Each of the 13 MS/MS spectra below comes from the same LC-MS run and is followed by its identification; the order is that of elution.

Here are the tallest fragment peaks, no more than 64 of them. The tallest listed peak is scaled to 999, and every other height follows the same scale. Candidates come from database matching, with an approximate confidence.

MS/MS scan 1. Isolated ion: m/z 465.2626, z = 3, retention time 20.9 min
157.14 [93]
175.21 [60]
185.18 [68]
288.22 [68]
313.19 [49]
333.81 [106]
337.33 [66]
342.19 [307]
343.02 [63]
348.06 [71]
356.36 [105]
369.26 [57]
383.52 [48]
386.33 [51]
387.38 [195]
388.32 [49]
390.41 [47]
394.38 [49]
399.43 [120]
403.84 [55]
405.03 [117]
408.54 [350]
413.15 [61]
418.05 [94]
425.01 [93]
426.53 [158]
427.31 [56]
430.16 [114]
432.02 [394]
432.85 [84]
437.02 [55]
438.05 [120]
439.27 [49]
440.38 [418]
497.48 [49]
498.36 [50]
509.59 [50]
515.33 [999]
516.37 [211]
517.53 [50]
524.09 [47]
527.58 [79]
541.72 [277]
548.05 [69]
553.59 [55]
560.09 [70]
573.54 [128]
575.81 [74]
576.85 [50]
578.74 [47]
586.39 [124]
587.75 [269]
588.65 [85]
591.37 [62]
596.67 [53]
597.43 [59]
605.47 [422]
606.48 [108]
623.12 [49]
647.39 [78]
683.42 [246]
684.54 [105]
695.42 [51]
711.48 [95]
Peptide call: ALKHM(ox)NPAQVLR - 0.98
Modifications: oxidation on M5
Elemental formula: C60H104N20O16S
Mass error: -0.0 ppm
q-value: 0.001
Source protein: Putative K(+)-stimulated pyrophosphate-energized sodium pump (hppA, Q1DBQ0)
Identified fragments: 175.21: y1+, 288.22: y2+, 387.38: y3+, 515.33: y4+, 586.39: y5+, 683.42: y6+, 342.19: y6++, 399.43: y7++, 541.72: y9++, 605.47: y10++, 185.18: b2+, 313.19: b3+, 597.43: b5+, 711.48: b6+, 356.36: b6++, 405.03: b7++, 440.38: b8++, 369.26: y3-H2O+, 498.36: y4-NH3+, 388.32: y3+ isotope, 516.37: y4+ isotope, 684.54: y6+ isotope

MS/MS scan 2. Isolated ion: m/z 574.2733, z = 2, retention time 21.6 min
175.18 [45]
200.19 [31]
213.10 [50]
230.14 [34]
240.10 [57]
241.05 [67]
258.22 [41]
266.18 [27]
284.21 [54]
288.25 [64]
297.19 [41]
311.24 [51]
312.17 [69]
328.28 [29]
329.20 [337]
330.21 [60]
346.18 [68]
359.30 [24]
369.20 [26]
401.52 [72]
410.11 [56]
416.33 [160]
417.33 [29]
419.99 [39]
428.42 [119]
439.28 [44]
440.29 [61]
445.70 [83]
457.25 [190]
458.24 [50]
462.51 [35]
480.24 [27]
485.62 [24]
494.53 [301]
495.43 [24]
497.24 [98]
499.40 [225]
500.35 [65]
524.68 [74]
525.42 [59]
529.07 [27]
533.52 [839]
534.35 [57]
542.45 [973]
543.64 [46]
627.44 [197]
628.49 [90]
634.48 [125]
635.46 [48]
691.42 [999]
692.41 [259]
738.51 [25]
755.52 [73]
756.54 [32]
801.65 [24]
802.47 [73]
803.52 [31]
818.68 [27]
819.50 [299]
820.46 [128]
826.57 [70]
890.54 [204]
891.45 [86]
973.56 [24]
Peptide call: C(cam)PAQGAM(ox)GALR - 0.99
Modifications: carbamidomethylation on C1 and oxidation on M7
Elemental formula: C45H78N16O15S2
Mass error: +4.0 ppm
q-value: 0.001
Source protein: Alpha-2-macroglobulin (MXAN_2417, Q1D9N6)
Identified fragments: 175.18: y1+, 288.25: y2+, 359.30: y3+, 416.33: y4+, 634.48: y6+, 691.42: y7+, 819.50: y8+, 890.54: y9+, 445.70: y9++, 494.53: y10++, 258.22: b2+, 329.20: b3+, 457.25: b4+, 973.56: b10+, 802.47: y8-NH3+, 240.10: b2-H2O+, 311.24: b3-H2O+, 439.28: b4-H2O+, 440.29: b4-NH3+, 497.24: b5-NH3+, 230.14: a2+, 417.33: y4+ isotope, 458.24: b4+ isotope, 635.46: y6+ isotope, 692.41: y7+ isotope, 803.52: y8-NH3+ isotope, 820.46: y8+ isotope, 891.45: y9+ isotope

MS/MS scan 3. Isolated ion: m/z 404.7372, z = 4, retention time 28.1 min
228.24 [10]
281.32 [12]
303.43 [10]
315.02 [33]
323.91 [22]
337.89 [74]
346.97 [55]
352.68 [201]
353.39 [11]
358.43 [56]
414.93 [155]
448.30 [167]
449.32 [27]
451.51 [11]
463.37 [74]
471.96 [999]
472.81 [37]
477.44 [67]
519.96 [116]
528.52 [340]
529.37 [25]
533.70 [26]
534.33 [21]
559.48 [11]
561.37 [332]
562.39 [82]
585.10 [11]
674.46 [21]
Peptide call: KYGVILNLRPTADR - 0.90
Modifications: none
Elemental formula: C72H122N22O20
Mass error: -0.5 ppm
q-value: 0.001
Source protein: Protein transporter, outer bacterial membrane secretin (Secretin) family (MXAN_3106, Q1D7R4)
Identified fragments: 358.43: y6++, 414.93: y7++, 471.96: y8++, 315.02: y8+++, 528.52: y9++, 352.68: y9+++, 448.30: b4+, 561.37: b5+, 674.46: b6+, 337.89: b6++, 449.32: b4+ isotope, 562.39: b5+ isotope

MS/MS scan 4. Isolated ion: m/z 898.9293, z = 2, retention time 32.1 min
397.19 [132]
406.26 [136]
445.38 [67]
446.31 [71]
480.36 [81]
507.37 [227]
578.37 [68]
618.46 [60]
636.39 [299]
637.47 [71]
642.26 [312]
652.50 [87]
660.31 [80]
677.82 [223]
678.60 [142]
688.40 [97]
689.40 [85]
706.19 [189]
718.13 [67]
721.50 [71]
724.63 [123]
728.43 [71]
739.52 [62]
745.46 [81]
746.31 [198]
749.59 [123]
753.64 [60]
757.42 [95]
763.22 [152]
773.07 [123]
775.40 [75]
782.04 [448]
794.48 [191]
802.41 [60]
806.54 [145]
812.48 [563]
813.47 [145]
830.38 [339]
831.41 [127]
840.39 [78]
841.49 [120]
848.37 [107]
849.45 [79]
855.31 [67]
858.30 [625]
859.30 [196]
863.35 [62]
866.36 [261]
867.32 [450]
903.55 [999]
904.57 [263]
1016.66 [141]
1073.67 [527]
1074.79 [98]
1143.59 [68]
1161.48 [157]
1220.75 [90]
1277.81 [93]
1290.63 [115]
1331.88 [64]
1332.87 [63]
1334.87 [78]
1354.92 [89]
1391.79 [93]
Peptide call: SFGGGGGGM(ox)GLPGLETTASK - 0.99
Modifications: oxidation on M9
Elemental formula: C75H121N21O28S
Mass error: +1.7 ppm
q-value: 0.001
Source protein: Rhomboid family intramembrane serine protease (MXAN_5880, Q1D006)
Identified fragments: 507.37: y5+, 636.39: y6+, 749.59: y7+, 806.54: y8+, 903.55: y9+, 1016.66: y10+, 1073.67: y11+, 1220.75: y12+, 1277.81: y13+, 1334.87: y14+, 1391.79: y15+, 753.64: y17++, 782.04: y18++, 1161.48: b14+, 1290.63: b15+, 618.46: y6-H2O+, 773.07: y18-H2O++, 445.38: b6-H2O+, 446.31: b6-NH3+, 1143.59: b14-H2O+, 406.26: b5+ or y4+, 637.47: y6+ isotope, 904.57: y9+ isotope, 1074.79: y11+ isotope

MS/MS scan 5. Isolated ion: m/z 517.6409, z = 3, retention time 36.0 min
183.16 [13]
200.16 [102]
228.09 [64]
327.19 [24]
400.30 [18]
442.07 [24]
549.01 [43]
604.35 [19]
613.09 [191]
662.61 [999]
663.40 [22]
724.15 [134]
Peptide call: NIVQVIQQLDKPR - 0.90
Modifications: none
Elemental formula: C68H119N21O20
Mass error: +4.4 ppm
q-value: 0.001
Source protein: General secretion pathway protein D (gspD, Q1D9E0)
Identified fragments: 400.30: y3+, 549.01: y9++, 613.09: y10++, 662.61: y11++, 442.07: y11+++, 228.09: b2+, 327.19: b3+, 200.16: a2+

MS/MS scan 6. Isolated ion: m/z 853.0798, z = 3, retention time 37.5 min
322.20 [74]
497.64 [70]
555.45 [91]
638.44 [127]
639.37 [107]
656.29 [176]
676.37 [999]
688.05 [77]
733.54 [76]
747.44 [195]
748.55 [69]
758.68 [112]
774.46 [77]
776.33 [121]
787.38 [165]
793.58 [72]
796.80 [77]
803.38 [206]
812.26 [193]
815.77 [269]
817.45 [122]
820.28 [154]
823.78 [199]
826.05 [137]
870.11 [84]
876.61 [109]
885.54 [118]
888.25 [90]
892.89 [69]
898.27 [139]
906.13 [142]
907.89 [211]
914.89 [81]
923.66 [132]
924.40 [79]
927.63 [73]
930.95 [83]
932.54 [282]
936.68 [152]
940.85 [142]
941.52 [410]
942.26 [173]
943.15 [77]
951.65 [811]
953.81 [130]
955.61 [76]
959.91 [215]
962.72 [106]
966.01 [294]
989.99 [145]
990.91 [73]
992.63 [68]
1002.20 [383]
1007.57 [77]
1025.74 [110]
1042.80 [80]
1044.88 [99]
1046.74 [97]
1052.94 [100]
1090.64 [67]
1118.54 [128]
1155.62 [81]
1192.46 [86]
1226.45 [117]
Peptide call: LNLLTTPSTTAM(ox)YEEEAPAGEFR - 0.90
Modifications: oxidation on M12
Elemental formula: C111H173N27O40S
Mass error: +4.8 ppm
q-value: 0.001
Source protein: Uncharacterized protein (MXAN_6641, Q1CXW5)
Identified fragments: 322.20: y2+, 676.37: y6+, 747.44: y7+, 876.61: y8+, 758.68: y13++, 951.65: y17++, 1002.20: y18++, 1052.94: y19++, 555.45: b5+, 656.29: b6+, 906.13: b16++, 989.99: b18++, 1025.74: b19++, 1118.54: b21++, 1192.46: b22++, 638.44: b6-H2O+, 924.40: b9-NH3+, 932.54: b17-H2O++, 941.52: b9+ or b17++, 748.55: y7+ isotope

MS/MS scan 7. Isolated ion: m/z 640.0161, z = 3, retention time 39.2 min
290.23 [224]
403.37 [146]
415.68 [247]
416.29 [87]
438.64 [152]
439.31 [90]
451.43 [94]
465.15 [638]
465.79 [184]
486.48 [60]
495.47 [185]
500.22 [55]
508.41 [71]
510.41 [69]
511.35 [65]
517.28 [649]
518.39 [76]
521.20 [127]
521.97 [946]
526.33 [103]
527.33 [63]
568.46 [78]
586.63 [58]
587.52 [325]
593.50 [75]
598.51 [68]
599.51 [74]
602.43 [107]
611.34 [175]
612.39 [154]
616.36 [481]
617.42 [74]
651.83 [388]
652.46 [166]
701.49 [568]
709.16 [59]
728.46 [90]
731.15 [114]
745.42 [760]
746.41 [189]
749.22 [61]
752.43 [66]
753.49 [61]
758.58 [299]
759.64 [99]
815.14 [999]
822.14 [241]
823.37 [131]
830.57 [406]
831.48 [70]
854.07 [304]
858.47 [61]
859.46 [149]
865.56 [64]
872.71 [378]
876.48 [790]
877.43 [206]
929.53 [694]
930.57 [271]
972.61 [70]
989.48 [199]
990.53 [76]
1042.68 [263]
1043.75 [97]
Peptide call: RQVFVEAVIMEVNLDR - 0.99
Modifications: none
Elemental formula: C84H140N24O25S
Mass error: +6.4 ppm
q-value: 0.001
Source protein: General secretion pathway protein D (gspD, Q1D9E0)
Identified fragments: 290.23: y2+, 403.37: y3+, 517.28: y4+, 616.36: y5+, 745.42: y6+, 876.48: y7+, 989.48: y8+, 495.47: y8++, 830.57: b7+, 415.68: b7++, 929.53: b8+, 465.15: b8++, 1042.68: b9+, 521.97: b9++, 587.52: b10++, 651.83: b11++, 701.49: b12++, 758.58: b13++, 815.14: b14++, 872.71: b15++, 500.22: y4-NH3+, 728.46: y6-NH3+, 858.47: y7-H2O+, 859.46: y7-NH3+, 602.43: a5+, 518.39: y4+ isotope, 617.42: y5+ isotope, 746.41: y6+ isotope, 831.48: b7+ isotope, 877.43: y7+ isotope, 930.57: b8+ isotope, 990.53: y8+ isotope, 1043.75: b9+ isotope

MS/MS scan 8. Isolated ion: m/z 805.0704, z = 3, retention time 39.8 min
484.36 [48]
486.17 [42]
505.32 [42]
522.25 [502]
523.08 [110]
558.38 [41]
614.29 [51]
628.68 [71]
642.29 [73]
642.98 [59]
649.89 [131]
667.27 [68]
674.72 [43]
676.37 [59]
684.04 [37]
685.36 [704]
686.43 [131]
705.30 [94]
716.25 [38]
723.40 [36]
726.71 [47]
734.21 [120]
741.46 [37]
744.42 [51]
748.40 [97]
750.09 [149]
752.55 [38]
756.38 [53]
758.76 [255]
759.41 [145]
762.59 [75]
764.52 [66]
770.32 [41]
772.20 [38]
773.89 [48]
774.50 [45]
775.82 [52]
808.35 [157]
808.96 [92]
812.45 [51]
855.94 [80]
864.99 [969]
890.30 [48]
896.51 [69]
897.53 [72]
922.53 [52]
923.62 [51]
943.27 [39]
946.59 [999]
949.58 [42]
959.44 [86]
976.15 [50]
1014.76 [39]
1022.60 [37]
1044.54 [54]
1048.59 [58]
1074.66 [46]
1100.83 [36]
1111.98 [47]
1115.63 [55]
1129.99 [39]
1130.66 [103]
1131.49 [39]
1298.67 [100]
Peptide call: ALGLGTDAIM(ox)GNPAAM(ox)VLYPSYR - 0.90
Modifications: oxidation on M10 and oxidation on M16
Elemental formula: C106H169N27O33S2
Mass error: +3.2 ppm
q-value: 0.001
Source protein: PorV/PorQ family protein (MXAN_1424, Q1DCE2)
Identified fragments: 522.25: y4+, 685.36: y5+, 897.53: y7+, 1044.54: y8+, 1115.63: y9+, 812.45: b9+, 959.44: b10+, 1130.66: b12+, 614.29: b13++, 1298.67: b14+, 649.89: b14++, 758.76: b16++, 808.35: b17++, 864.99: b18++, 946.59: b19++, 750.09: b16-H2O++, 855.94: b18-H2O++, 523.08: y4+ isotope, 686.43: y5+ isotope, 1131.49: b12+ isotope

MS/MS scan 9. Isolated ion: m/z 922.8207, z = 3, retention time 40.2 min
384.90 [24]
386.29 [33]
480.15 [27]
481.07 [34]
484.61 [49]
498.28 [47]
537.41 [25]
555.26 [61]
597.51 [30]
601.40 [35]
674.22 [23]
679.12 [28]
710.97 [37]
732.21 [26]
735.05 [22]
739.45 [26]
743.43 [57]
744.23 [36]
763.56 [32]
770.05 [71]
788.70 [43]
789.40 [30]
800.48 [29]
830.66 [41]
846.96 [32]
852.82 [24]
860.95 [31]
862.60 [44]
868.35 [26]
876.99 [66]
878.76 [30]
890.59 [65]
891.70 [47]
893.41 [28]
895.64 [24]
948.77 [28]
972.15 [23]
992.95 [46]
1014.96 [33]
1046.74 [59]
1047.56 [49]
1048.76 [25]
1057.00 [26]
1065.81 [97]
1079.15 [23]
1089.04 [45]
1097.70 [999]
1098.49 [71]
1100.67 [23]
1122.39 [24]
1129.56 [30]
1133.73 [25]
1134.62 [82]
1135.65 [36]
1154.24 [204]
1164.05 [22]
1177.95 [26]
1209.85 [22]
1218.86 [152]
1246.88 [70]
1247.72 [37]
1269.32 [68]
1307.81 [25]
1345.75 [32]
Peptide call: ASATELPIM(ox)IFVGNPGC(cam)IQIHTGPVK - 0.90
Modifications: oxidation on M9 and carbamidomethylation on C17
Elemental formula: C123H200N32O36S2
Mass error: +5.7 ppm
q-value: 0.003
Source protein: Hemin transport protein HemS (hemS, Q1DCP8)
Identified fragments: 710.97: y13++, 739.45: y14++, 1097.70: y20++, 1154.24: y21++, 1218.86: y22++, 1269.32: y23++, 1133.73: b21++, 1134.62: y10-H2O+, 555.26: b6-H2O+

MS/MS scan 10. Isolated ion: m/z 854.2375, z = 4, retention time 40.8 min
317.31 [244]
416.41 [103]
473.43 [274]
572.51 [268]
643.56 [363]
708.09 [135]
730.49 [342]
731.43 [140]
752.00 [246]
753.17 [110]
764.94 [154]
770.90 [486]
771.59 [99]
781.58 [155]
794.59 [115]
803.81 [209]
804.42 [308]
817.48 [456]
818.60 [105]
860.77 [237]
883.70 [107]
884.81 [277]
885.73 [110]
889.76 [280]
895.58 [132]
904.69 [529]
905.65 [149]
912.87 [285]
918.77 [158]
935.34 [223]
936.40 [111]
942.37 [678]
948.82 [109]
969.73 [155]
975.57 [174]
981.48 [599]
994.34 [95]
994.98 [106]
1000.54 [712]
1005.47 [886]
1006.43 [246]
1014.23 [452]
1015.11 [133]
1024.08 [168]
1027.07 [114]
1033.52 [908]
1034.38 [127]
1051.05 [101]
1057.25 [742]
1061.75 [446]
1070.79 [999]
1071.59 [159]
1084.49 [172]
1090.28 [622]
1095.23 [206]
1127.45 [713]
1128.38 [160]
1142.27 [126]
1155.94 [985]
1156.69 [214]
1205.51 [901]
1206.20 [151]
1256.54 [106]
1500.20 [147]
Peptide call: VELLTAGTTARHGIYALTGTIIGVTSSSAVGVAVK - 0.99
Modifications: none
Elemental formula: C151H257N41O48
Mass error: +8.2 ppm
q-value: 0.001
Source protein: Lipoprotein (MXAN_6720, Q1CXN6)
Identified fragments: 317.31: y3+, 416.41: y4+, 473.43: y5+, 572.51: y6+, 643.56: y7+, 730.49: y8+, 817.48: y9+, 904.69: y10+, 1005.47: y11+, 884.81: b17++, 935.34: b18++, 1014.23: b20++, 1070.79: b21++, 1127.45: b22++, 752.00: b22+++, 1155.94: b23++, 770.90: b23+++, 1205.51: b24++, 981.48: b30+++, 1500.20: b31++, 1000.54: b31+++, 1033.52: b32+++, 1057.25: b33+++, 1090.28: b34+++, 1142.27: y24-H2O++, 1061.75: b21-H2O++, 731.43: y8+ isotope, 818.60: y9+ isotope, 905.65: y10+ isotope, 1006.43: y11+ isotope

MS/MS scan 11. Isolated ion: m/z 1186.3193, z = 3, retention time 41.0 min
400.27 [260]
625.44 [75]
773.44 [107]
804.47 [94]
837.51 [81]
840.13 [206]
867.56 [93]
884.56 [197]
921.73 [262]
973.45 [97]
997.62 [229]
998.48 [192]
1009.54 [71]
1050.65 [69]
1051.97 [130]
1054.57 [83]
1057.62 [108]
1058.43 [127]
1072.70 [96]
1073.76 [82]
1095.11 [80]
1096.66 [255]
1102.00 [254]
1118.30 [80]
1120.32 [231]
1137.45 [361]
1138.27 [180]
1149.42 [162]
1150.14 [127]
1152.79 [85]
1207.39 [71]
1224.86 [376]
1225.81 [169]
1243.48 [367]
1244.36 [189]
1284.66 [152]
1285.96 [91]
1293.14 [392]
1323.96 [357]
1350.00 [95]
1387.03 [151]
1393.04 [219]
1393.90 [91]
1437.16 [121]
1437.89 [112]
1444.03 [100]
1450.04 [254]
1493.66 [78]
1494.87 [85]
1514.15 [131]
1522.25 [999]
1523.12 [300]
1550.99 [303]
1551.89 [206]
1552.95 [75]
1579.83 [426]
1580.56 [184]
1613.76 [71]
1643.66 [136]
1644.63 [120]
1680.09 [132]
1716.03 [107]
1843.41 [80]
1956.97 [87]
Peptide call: ISADKGSNSLVIVASSADYKNIVQVIQQLDKPR - 0.99
Modifications: none
Elemental formula: C155H262N44O51
Mass error: +2.8 ppm
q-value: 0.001
Source protein: General secretion pathway protein D (gspD, Q1D9E0)
Identified fragments: 400.27: y3+, 884.56: y7+, 997.62: y8+, 1096.66: y9+, 1224.86: y10+, 1323.96: y11+, 1550.99: y13+, 840.13: y14++, 921.73: y15++, 1058.43: y18++, 1102.00: y19++, 1137.45: y20++, 1243.48: y22++, 1293.14: y23++, 1393.04: y25++, 1450.04: y26++, 1493.66: y27++, 773.44: b8+, 973.45: b10+, 1072.70: b11+, 1716.03: b18+, 1579.83: b30++, 867.56: y7-NH3+, 1054.57: b11-H2O+, 1522.25: y28++ or b29++, 1643.66: y30++ or b31++, 1073.76: b11+ isotope, 1225.81: y10+ isotope, 1551.89: y13+ isotope

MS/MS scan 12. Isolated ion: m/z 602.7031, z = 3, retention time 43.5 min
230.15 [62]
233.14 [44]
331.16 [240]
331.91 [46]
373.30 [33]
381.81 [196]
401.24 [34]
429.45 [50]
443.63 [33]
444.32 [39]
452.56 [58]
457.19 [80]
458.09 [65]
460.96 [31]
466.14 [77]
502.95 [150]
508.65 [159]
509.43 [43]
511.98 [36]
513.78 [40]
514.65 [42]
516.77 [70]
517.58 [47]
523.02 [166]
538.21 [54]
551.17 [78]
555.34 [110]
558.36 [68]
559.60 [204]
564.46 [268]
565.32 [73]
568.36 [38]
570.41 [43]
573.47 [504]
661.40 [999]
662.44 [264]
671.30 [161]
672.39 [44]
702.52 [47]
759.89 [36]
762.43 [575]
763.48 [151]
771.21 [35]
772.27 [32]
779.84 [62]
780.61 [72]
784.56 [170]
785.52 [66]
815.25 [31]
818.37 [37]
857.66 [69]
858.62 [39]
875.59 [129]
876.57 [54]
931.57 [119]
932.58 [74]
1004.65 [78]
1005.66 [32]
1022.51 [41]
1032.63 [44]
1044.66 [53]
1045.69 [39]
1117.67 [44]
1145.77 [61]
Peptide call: TKTNLLLFLTPYIIR - 0.99
Modifications: none
Elemental formula: C87H144N20O21
Mass error: +3.3 ppm
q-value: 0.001
Source protein: General secretion pathway protein D (gspD, Q1D9E0)
Identified fragments: 401.24: y3+, 661.40: y5+, 762.43: y6+, 381.81: y6++, 875.59: y7+, 1022.51: y8+, 511.98: y8++, 568.36: y9++, 230.15: b2+, 331.16: b3+, 558.36: b5+, 671.30: b6+, 784.56: b7+, 931.57: b8+, 1044.66: b9+, 523.02: b9++, 1145.77: b10+, 573.47: b10++, 502.95: y8-H2O++, 559.60: y9-H2O++, 457.19: b8-H2O++, 564.46: y4+ or b10-H2O++, 662.44: y5+ isotope, 763.48: y6+ isotope, 785.52: b7+ isotope, 876.57: y7+ isotope, 932.58: b8+ isotope, 1045.69: b9+ isotope

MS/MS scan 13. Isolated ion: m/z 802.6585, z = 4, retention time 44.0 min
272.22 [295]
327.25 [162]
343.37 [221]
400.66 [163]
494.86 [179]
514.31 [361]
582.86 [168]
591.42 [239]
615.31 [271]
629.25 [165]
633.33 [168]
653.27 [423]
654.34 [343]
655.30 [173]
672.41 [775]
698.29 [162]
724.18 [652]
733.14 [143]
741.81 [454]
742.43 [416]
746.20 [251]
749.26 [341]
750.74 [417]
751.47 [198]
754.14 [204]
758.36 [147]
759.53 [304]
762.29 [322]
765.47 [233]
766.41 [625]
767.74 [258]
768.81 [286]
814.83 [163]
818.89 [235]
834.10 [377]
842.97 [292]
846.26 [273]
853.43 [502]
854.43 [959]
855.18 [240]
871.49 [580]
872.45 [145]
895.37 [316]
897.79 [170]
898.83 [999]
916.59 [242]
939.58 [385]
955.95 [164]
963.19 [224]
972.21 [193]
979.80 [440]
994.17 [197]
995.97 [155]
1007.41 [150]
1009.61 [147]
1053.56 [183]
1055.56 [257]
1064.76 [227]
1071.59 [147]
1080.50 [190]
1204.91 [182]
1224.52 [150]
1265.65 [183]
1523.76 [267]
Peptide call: INVYYLENANAEELASTLQSLAQGTGNAPR - 0.99
Modifications: none
Elemental formula: C138H219N39O49
Mass error: +6.4 ppm
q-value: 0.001
Source protein: General secretion pathway protein D (gspD, Q1D9E0)
Identified fragments: 272.22: y2+, 343.37: y3+, 514.31: y5+, 615.31: y6+, 672.41: y7+, 871.49: y9+, 1071.59: y11+, 750.74: y15++, 842.97: y17++, 972.21: y19++, 1007.41: y20++, 1064.76: y21++, 327.25: b3+, 653.27: b5+, 766.41: b6+, 895.37: b7+, 1009.61: b8+, 1080.50: b9+, 1265.65: b11+, 633.33: b11++, 1523.76: b13+, 818.89: b14++, 854.43: b15++, 1204.91: b22++, 853.43: y9-H2O+, 1053.56: y11-H2O+, 963.19: y19-H2O++, 1055.56: y21-H2O++, 939.58: b17-H2O++, 995.97: b18-H2O++, 872.45: y9+ isotope

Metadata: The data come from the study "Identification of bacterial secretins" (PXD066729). Conditions of this sample: organism: Myxococcus xanthus; strain: DK1622; material: cell envelope. Digestion enzyme: trypsin. Recorded with CID fragmentation (instrument: LTQ Orbitrap Elite). Low-resolution MS/MS; allow 0.5 m/z on fragment masses.